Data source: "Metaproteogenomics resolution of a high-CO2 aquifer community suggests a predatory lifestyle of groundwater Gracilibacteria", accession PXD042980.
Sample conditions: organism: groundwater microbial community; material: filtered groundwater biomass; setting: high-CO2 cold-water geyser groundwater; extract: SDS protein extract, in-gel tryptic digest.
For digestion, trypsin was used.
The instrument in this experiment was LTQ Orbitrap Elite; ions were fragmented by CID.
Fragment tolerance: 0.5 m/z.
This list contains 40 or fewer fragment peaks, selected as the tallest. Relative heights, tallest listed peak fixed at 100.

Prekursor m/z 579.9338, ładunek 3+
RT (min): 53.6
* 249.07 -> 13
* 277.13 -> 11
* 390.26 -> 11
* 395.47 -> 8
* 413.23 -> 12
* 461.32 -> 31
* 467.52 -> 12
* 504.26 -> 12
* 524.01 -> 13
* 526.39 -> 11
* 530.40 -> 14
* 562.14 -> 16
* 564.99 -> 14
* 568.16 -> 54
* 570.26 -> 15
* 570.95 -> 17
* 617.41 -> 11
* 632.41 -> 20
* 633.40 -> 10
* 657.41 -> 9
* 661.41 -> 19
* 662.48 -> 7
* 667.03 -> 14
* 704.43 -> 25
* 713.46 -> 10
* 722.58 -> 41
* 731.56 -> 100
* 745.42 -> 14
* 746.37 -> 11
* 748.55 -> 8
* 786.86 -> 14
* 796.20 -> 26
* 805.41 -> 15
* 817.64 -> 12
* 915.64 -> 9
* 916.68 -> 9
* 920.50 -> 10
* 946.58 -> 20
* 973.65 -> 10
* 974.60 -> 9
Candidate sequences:
#1 FEEGHAFDGSSIAGWK | very strong
Modifications: none; Calculated monoisotopic mass: 1736.7794 Da; Precursor error: +0.1 ppm; Explained intensity: 50%; Bond coverage: 9 of 15; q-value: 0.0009
Peak identities:
- 249.07: a_2
- 277.13: b_2
- 390.26: y_3
- 461.32: y_4
- 467.52: b_8++
- 530.40: b_10-H2O++
- 570.26: y_11++
- 661.41: y_6
- 662.48: y_6 isotope
- 667.03: y_13++
- 722.58: y_14-H2O++
- 731.56: y_14++
- 748.55: y_7
- 796.20: y_15++ or b_15++
- 805.41: y_8
- 920.50: y_9